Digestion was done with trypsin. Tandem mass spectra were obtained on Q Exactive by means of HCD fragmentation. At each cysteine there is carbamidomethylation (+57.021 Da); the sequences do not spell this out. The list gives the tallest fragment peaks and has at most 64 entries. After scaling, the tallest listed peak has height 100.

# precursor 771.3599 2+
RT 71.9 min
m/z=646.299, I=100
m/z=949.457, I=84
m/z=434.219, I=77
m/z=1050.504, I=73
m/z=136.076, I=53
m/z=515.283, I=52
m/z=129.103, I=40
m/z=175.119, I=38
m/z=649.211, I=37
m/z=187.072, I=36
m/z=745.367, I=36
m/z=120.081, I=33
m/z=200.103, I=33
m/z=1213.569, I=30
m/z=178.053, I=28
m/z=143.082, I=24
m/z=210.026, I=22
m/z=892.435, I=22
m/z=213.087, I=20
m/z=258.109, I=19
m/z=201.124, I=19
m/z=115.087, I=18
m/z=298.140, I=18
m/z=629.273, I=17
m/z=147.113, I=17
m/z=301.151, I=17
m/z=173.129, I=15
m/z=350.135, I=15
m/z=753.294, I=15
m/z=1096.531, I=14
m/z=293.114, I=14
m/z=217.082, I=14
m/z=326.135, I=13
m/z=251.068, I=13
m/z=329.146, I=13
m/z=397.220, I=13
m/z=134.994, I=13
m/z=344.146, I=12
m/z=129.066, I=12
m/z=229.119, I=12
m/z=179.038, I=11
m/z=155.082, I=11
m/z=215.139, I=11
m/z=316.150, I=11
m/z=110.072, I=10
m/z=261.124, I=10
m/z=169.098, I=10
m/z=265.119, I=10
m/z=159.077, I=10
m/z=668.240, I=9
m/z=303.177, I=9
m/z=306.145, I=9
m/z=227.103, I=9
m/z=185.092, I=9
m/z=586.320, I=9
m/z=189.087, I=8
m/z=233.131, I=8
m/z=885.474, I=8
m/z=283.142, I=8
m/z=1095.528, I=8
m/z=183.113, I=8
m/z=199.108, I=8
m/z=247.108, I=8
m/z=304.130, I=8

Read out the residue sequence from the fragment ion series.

The precursor has m/z 771.3599 and charge 2+, which gives a neutral mass of 1540.705 Da.

y-ion ladder, read starting at the C-terminus, from H2O plus a proton (19.018):
y1 175.119: +156.101 = R
y2 303.177: +128.058 = Q
y3 434.219: +131.042 = M
y5 646.299: +212.080 = a gap (could be D + P, in either order)
y6 745.367: +99.068 = V
y7 892.435: +147.068 = F
y8 949.457: +57.022 = G
y9 1050.504: +101.047 = T
y10 1213.569: +163.065 = Y
From the end of the y ladder to the whole peptide (MH+): 328.14 = a gap, left open

b series from the N-terminal end, starting value H+ (1.007):
b2 143.082: +142.075 = a gap consistent with A + A
b3 200.103: +57.021 = G
b4 329.146: +129.043 = E

These steps get as far as [142.075 Da]GEYTGFV[212.080 Da]MQR, leaving the gaps open.

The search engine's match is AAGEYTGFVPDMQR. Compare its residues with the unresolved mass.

AA weighs 142.074, for the gap of 142.075.
PD weighs 212.080, for the gap of 212.080.
Calculated mass 1540.698 Da; observed 1540.705 Da.

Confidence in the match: 0.99
Identified fragments: a(2) (115.087), imm F (120.081), int. AG (129.066), imm Y (136.076), b(2) (143.082), int. TG (159.077), y(1) (175.119), int. PD-CO (185.092), int. GE (187.072), b(3) (200.103), int. PD (213.087), int. YT-H2O (247.108), int. AGE (258.109), int. YT (265.119), int. EY (293.114), a(4) (301.151), y(2) (303.177), int. TGF (306.145), b(4) (329.146), int. GEY (350.135), y(3) (434.219), y(5)-NH3 (629.273), y(5) (646.299), y(6) (745.367), y(7) (892.435), y(8) (949.457), y(9) (1050.504), y(10) (1213.569)